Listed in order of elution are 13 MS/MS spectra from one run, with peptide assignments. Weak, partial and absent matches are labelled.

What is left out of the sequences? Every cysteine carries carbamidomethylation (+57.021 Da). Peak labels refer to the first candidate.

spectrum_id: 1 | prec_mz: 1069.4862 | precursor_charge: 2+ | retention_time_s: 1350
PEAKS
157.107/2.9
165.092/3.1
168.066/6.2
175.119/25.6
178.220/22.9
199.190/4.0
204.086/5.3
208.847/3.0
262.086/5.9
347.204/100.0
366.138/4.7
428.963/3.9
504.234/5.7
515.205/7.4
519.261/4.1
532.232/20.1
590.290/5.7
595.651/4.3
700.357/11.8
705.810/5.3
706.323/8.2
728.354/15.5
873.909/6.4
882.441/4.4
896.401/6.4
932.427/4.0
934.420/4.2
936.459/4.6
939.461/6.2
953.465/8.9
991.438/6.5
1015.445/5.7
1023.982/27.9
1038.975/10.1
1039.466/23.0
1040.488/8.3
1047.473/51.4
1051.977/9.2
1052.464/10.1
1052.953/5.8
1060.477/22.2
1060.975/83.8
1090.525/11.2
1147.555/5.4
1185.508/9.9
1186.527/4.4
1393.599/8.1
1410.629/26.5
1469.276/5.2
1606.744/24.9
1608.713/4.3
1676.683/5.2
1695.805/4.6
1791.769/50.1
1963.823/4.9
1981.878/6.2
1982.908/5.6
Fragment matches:
ion	m/z
y1-H2O	157.107
y1	175.119
b2	262.086
y3	347.204
a4	504.234
b4-NH3	515.205
y5	519.261
b4	532.232
y6	590.290
a6	700.357
y14²⁺	705.810
b6	728.354
b17²⁺	896.401
y9	934.420
b8	953.465
y10	991.438
p-H2O²⁺	1060.477
p-NH3²⁺	1060.975
b9	1090.525
b10	1147.555
y12	1185.508
y14-NH3	1393.599
y14	1410.629
y16	1606.744
b17	1791.769
Possible peptides: {"TCNRPVPQHGGPSCAGDATR": 0.99}

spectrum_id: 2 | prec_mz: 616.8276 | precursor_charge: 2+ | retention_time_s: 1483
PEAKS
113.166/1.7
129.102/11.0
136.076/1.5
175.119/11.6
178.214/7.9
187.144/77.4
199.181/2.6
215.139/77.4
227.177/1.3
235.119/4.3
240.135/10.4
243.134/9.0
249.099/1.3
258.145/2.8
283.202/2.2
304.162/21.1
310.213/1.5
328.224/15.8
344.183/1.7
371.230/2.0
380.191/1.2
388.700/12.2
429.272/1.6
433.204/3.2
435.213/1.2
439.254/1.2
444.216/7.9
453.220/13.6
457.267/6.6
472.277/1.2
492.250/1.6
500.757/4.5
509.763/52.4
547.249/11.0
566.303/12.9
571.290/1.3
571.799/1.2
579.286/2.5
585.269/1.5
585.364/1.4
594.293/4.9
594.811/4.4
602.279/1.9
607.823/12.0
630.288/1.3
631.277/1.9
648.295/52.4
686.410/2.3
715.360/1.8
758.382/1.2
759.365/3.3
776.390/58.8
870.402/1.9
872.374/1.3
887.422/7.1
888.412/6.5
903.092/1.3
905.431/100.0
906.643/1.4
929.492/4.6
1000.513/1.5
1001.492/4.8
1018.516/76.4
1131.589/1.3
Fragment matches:
ion	m/z
y1	175.119
a2	187.144
internal-LI-CO	199.181
b2	215.139
internal-LI	227.177
internal-EK-H2O	240.135
internal-IE	243.134
internal-EK	258.145
y2	304.162
b3-H2O	310.213
b3	328.224
internal-IEK	371.230
y6²⁺	388.700
a4	429.272
y3	433.204
b4-H2O	439.254
y7-H2O²⁺	444.216
y7²⁺	453.220
b4	457.267
internal-IEKT	472.277
y8-H2O²⁺	500.757
y8²⁺	509.763
y4	547.249
y9²⁺	566.303
b5	585.364
p-H2O²⁺	607.823
y5-H2O	630.288
y5	648.295
b6	686.410
y6-H2O	758.382
y6-NH3	759.365
y6	776.390
y7-H2O	887.422
y7-NH3	888.412
y7	905.431
b8	929.492
y8-H2O	1000.513
y8-NH3	1001.492
y8	1018.516
Possible peptides: {"TLIEKTNEER": 0.99}

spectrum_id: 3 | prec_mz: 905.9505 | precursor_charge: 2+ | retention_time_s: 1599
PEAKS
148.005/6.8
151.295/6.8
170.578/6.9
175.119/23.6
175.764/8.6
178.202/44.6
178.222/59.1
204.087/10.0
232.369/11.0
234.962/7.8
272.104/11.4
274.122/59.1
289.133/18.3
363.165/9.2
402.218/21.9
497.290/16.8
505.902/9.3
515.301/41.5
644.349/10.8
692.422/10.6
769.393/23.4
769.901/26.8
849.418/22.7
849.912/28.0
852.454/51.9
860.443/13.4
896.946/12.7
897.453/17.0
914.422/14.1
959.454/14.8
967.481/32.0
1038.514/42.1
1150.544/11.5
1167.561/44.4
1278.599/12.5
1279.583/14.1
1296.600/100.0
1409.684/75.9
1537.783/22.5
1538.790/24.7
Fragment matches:
ion	m/z
y1	175.119
b2	274.122
b3	402.218
b4-H2O	497.290
b4	515.301
y13²⁺	769.393
y13²⁺ 13C	769.901
p-H2O²⁺	896.946
p-H2O²⁺ 13C	897.453
y11-H2O	1278.599
y11-NH3	1279.583
y11	1296.600
y12	1409.684
y13	1537.783
y13 13C	1538.790
Possible peptides: {"CLKLKSPYNVCSGER": 0.90}

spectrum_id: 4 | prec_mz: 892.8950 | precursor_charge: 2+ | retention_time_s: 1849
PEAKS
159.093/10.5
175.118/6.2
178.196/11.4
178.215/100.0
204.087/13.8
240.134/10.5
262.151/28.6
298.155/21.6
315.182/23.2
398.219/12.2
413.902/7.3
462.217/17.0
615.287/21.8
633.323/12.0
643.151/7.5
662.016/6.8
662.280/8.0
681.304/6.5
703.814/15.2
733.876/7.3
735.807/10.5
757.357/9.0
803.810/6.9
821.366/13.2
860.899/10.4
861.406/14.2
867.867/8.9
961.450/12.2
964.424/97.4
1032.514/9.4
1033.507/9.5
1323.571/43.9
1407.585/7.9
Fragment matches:
ion	m/z
immonium W	159.093
y1	175.118
y2	262.151
b2-NH3	298.155
b2	315.182
b3-CH4SO	398.219
b3	462.217
y5	615.287
y12²⁺	735.807
b6	821.366
p-CH4SO²⁺	860.899
p-CH4SO²⁺ 13C	861.406
y8	964.424
y11	1323.571
Possible peptides: {"WKM[Oxidation]PFDPHDTHDSR": 0.90}

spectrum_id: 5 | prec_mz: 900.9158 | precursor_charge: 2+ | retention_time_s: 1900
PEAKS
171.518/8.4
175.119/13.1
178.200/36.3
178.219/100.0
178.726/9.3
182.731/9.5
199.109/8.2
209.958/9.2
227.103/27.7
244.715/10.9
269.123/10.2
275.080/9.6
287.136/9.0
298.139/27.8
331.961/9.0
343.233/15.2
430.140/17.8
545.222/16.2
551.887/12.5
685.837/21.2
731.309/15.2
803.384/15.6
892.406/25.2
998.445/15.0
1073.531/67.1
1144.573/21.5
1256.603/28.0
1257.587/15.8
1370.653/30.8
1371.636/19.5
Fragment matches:
ion	m/z
y1	175.119
b2	275.080
b4	545.222
y7	803.384
p-NH3²⁺	892.406
b8	998.445
y11	1256.603
y12	1370.653
Possible peptides: {"NCRNPELNPCSVNAR": 0.90}

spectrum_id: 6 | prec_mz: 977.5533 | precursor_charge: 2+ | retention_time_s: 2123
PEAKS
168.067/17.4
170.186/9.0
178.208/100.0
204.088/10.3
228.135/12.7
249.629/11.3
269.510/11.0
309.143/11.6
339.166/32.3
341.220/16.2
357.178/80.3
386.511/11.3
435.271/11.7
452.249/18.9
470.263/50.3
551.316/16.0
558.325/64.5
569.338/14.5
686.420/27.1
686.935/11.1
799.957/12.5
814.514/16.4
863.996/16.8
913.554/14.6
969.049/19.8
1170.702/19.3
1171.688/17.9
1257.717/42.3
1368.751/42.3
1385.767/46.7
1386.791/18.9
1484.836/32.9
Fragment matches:
ion	m/z
internal-VQ	228.135
b3-H2O	339.166
internal-VQL	341.220
b3	357.178
b4-H2O	452.249
b4	470.263
b5-H2O	551.316
y6	558.325
b5	569.338
y7	686.420
y8	814.514
p-NH3²⁺	969.049
y12	1170.702
y13	1257.717
y14-NH3	1368.751
y14	1385.767
y15	1484.836
Possible peptides: {"EVQLVQSGAEVKKPGASVK": 0.90}

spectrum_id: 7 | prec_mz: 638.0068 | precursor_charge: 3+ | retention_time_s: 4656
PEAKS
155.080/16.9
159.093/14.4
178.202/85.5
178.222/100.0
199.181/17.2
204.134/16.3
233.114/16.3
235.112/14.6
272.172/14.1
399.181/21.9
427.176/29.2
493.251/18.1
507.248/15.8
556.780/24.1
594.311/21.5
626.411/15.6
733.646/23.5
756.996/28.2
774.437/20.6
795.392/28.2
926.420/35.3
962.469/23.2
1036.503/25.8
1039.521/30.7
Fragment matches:
ion	m/z
y2	233.114
a4	399.181
b4	427.176
y7	774.437
b8	795.392
b9	926.420
b10	1039.521
Possible peptides: {"ASMHPVTAMLVGKDLKVD": 0.90}

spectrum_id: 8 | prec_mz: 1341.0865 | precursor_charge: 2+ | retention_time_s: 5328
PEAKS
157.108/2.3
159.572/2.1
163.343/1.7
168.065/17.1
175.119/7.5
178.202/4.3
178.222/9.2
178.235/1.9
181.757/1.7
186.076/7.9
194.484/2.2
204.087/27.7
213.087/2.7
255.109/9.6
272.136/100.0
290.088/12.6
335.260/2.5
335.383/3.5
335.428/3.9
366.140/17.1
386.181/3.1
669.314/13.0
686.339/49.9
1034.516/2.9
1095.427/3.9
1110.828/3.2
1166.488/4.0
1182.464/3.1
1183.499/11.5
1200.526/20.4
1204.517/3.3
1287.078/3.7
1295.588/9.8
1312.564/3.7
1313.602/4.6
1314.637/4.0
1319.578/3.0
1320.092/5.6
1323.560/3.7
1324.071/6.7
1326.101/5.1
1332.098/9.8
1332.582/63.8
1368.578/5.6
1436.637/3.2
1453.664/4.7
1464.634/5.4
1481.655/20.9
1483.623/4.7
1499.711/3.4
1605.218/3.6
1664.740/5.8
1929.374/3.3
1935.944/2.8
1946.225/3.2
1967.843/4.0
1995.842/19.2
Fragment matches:
ion	m/z
y1-H2O	157.108
y1	175.119
internal-DP	213.087
b2-NH3	255.109
b2	272.136
y3-NH3	386.181
y5-NH3	669.314
y5	686.339
b10	1182.464
y10-NH3	1183.499
y10	1200.526
y11-H2O	1295.588
y11	1313.602
p-NH3²⁺	1332.582
b12	1368.578
a13	1453.664
b13-NH3	1464.634
b13	1481.655
y13	1499.711
a18	1967.843
b18	1995.842
Possible peptides: {"RDPCGCYSVSSVLPGCAEPWNNR": 0.90}

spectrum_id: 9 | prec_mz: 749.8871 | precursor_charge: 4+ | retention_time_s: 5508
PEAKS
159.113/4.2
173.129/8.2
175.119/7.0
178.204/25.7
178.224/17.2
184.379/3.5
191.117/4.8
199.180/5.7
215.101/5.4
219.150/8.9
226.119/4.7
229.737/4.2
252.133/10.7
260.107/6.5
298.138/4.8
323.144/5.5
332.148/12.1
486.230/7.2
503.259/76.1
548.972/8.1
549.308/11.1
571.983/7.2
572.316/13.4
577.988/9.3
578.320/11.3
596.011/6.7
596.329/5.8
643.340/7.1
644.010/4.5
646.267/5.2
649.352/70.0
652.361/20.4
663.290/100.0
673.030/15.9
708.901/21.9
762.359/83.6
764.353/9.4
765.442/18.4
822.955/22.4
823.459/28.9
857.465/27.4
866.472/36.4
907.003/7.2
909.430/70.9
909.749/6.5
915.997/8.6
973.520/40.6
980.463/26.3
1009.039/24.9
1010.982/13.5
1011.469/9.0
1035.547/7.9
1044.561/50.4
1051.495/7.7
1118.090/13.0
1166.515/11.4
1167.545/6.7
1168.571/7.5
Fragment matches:
ion	m/z
y1	175.119
b3-H2O²⁺	191.117
internal-VD	215.101
y5²⁺	252.133
internal-VC	260.107
y6-H2O²⁺	323.144
y6²⁺	332.148
y5-NH3	486.230
y5	503.259
b15³⁺	548.972
b15³⁺ 13C	549.308
b16³⁺	577.988
b16³⁺ 13C	578.320
y6-NH3	646.267
b18³⁺	649.352
b12²⁺	652.361
y6	663.290
b19³⁺	673.030
b13²⁺	708.901
y7	762.359
b14²⁺	765.442
b15²⁺	822.955
b15²⁺ 13C	823.459
b16-H2O²⁺	857.465
b16²⁺	866.472
b17-H2O²⁺	907.003
y8	909.430
b17²⁺	915.997
b18²⁺	973.520
y9	980.463
b19²⁺	1009.039
b20-H2O²⁺	1035.547
b20²⁺	1044.561
y10	1051.495
b21²⁺	1118.090
y11	1166.515
Possible peptides: {"RLEKEVGSPHGIILDSVDAAFVCPGSSR": 0.90}

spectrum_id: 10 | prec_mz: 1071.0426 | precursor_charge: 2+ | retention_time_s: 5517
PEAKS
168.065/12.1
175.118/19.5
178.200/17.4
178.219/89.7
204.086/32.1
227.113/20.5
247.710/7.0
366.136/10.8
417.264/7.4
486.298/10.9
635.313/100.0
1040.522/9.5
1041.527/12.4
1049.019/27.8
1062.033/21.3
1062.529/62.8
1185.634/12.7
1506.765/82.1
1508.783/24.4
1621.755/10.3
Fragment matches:
ion	m/z
y1	175.118
b2-NH3	227.113
y4	486.298
b5	635.313
p-H2O²⁺	1062.033
p-NH3²⁺	1062.529
y11	1185.634
y14	1506.765
Possible peptides: {"SRYIDSSFGLGHFSTPLTR": 0.60}

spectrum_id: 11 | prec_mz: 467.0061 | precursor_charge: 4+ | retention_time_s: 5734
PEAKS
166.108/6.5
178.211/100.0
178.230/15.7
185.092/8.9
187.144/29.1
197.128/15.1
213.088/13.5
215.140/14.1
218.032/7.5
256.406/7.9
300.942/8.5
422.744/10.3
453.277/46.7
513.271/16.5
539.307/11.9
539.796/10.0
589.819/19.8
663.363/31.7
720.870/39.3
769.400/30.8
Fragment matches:
ion	m/z
internal-PD-CO	185.092
a2	187.144
b2-H2O	197.128
internal-PD	213.088
b2	215.140
y8²⁺	453.277
y14³⁺	513.271
y10²⁺	539.307
y11²⁺	589.819
y12²⁺	663.363
y13²⁺	720.870
y14²⁺	769.400
Possible peptides: {"ITLPDFTGDVRIPHAGR": 0.90}

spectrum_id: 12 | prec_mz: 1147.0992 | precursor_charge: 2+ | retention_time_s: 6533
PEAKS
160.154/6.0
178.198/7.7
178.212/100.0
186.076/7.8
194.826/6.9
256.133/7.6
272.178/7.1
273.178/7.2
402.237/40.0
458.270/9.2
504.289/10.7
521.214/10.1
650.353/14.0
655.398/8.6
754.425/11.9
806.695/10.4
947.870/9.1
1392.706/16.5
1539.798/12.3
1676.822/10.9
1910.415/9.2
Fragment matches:
ion	m/z
internal-PSA	256.133
y4	402.237
b4	504.289
y6	650.353
b6	754.425
y14	1392.706
y15	1539.798
y16	1676.822
Possible peptides: {"LFKDIHFEGGDIATVFTPSAK": 0.90}

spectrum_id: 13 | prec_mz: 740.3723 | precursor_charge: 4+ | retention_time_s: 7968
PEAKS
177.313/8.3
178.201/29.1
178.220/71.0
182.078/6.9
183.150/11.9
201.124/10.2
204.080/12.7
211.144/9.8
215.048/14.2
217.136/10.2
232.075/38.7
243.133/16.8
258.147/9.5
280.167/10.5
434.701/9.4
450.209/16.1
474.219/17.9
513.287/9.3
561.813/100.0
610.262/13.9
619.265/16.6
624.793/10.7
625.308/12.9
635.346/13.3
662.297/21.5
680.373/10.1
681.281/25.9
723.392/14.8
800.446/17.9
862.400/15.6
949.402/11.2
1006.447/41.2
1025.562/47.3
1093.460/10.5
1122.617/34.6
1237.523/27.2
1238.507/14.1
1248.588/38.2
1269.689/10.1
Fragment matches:
ion	m/z
internal-LP-CO	183.150
internal-IS	201.124
a2	204.080
internal-LP	211.144
b2	232.075
internal-LE	243.133
internal-SGL	258.147
internal-PSHQ	450.209
y10²⁺	513.287
y11²⁺	561.813
b12-H2O²⁺	610.262
b12²⁺	619.265
y12²⁺	635.346
b6	681.281
y7	800.446
b9	1006.447
y10	1025.562
b10	1093.460
y11	1122.617
b12	1237.523
y12	1269.689
Possible peptides: {"ACPSHQPDISSGLELPFPPGAPTLDNIK": 0.90}

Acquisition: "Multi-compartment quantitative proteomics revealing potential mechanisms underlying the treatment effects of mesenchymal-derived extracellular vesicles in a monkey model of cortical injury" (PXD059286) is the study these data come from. The sample originates from Macaca mulatta. Sample conditions: material: depleted plasma; health: cortical injury of primary motor cortex; time: 14 days after injury (before second infusion). Digestion protease: trypsin. Fragmentation by HCD; spectra measured on Orbitrap Fusion Lumos.